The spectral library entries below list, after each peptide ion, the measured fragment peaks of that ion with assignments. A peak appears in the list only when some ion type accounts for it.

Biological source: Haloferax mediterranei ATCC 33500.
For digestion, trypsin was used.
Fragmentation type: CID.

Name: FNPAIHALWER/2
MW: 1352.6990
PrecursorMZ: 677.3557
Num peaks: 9
70.06 15 P immonium
262.12 21 b2+
430.21 41 b4+
543.29 18 b5+
546.81 100 y9++
603.82 14 y10++
668.85 21 parent-NH3++
680.36 18 b6+
811.42 29 y6+
How sure: near certain, 98%